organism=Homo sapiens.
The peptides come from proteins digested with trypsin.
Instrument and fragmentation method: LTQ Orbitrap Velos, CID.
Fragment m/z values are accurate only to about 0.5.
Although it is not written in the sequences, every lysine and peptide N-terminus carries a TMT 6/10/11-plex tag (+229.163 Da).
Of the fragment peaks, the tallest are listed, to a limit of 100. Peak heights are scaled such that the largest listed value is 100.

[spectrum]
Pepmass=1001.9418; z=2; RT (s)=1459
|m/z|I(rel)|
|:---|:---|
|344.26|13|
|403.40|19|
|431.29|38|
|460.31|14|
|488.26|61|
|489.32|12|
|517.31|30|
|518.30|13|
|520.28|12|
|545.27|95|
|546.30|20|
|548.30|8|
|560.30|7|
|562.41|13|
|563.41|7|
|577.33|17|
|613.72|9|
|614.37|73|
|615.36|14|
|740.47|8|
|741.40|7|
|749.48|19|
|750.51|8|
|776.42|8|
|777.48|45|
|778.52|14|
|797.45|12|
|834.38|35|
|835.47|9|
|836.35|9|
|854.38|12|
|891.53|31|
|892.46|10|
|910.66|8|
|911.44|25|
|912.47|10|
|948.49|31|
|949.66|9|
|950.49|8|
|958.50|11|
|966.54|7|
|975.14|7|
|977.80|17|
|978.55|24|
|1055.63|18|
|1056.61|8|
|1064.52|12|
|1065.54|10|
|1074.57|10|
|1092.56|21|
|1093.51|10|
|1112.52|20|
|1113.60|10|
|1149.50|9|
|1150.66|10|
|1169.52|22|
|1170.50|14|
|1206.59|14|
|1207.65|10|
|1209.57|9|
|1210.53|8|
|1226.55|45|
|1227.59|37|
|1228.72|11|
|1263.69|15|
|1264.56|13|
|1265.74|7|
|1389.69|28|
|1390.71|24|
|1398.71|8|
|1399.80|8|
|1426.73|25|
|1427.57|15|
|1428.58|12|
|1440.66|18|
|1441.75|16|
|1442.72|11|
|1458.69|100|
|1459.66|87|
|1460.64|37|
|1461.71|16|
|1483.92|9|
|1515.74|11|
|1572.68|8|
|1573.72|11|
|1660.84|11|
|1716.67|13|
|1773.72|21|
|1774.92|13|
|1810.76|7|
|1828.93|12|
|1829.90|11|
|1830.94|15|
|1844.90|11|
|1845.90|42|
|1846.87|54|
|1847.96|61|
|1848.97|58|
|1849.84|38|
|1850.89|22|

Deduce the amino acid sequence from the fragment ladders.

Taking the precursor at m/z 1001.9418 with its charge of 2+, we get a neutral mass of 2001.869 Da.

With water plus a proton (19.018) as the starting point, the y ladder from the C-terminus reads:
y ion 520.28: +501.26 = a stretch that the mass alone does not identify
y ion 577.33: +57.05 = G
y ion 740.47: +163.14 = Y
y ion 797.45: +56.98 = G
y ion 854.38: +56.93 = G
y ion 911.44: +57.06 = G
y ion 1055.63: +144.19 = perhaps G + S (order unknown)
y ion 1112.52: +56.89 = G
y ion 1169.52: +57.00 = G
y ion 1226.55: +57.03 = G
y ion 1389.69: +163.14 = Y
y ion 1458.69: +69.00 = a stretch that the mass alone does not identify
y ion 1515.74: +57.05 = G
y ion 1572.68: +56.94 = G
y ion 1716.67: +143.99 = perhaps G + S (order unknown)
Going from the last y ion to the whole peptide (MH+): 286.21 = G with the terminal +229.16

With a proton (1.007) as the starting point, the b ladder from the N-terminus reads:
b ion 344.26: +343.25 = maybe N, or G + G, after taking off the terminal +229.16
b ion 431.29: +87.03 = S
b ion 488.26: +56.97 = G
b ion 545.27: +57.01 = G
b ion 614.37: +69.10 = a stretch that the mass alone does not identify
b ion 777.48: +163.11 = Y
b ion 834.38: +56.90 = G
b ion 891.53: +57.15 = G
b ion 948.49: +56.96 = G
b ion 1092.56: +144.07 = perhaps G + S (order unknown)
b ion 1149.50: +56.94 = G
b ion 1206.59: +57.09 = G
b ion 1263.69: +57.10 = G
b ion 1426.73: +163.04 = Y
b ion 1828.93: +402.20 = a stretch that the mass alone does not identify
Last b ion to MH+ minus water: 155.94 = R

Joining the ladders at b 344.26 and y 1716.67: 57.05 = G
Joining the ladders at b 1828.93 and y 520.28: 345.33 = a stretch that the mass alone does not identify

These singly charged ions give only part of the sequence: GGSGG<gap 69.10>YGGG<gap 144.07>GGGYG<gap 345.33>R.

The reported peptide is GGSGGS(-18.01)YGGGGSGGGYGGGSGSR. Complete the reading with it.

69.10 = S(-18.01) (calculated 69.021)
144.07 = GS (calculated 144.053)
345.33 = GGSGS (calculated 345.128)
Peptide mass: 2001.873 Da (calculated).

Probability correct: 0.90
What each peak is: 344.26 -> b2, 403.40 -> a3, 431.29 -> b3, 460.31 -> a4, 488.26 -> b4, 489.32 -> b4 isotope, 517.31 -> a5, 520.28 -> y6, 545.27 -> b5, 546.30 -> b5 isotope, 560.30 -> y7-NH3, 577.33 -> y7, 613.72 -> y16(2+), 614.37 -> b6, 615.36 -> b6 isotope, 740.47 -> y8, 749.48 -> a7 or y19-H2O(2+), 777.48 -> b7, 778.52 -> b7 isotope, 797.45 -> y9, 834.38 -> b8, 835.47 -> b8 isotope, 854.38 -> y10, 891.53 -> b9, 892.46 -> b9 isotope, 911.44 -> y11, 912.47 -> y11 isotope, 948.49 -> b10, 949.66 -> b10 isotope, 1055.63 -> y13, 1056.61 -> y13 isotope, 1074.57 -> b12-H2O, 1092.56 -> b12, 1093.51 -> b12 isotope, 1112.52 -> y14, 1113.60 -> y14 isotope, 1149.50 -> b13, 1169.52 -> y15, 1170.50 -> y15 isotope, 1206.59 -> b14, 1207.65 -> b14 isotope, 1209.57 -> y16-NH3, 1210.53 -> y16-NH3 isotope, 1226.55 -> y16, 1227.59 -> y16 isotope, 1263.69 -> b15, 1264.56 -> b15 isotope, 1389.69 -> y17, 1390.71 -> y17 isotope, 1398.71 -> a16, 1426.73 -> b16, 1427.57 -> b16 isotope, 1440.66 -> y18-H2O, 1441.75 -> y18-H2O isotope, 1458.69 -> y18, 1459.66 -> y18 isotope, 1515.74 -> y19, 1572.68 -> y20, 1716.67 -> y22, 1810.76 -> b22-H2O, 1828.93 -> b22, 1829.90 -> b22 isotope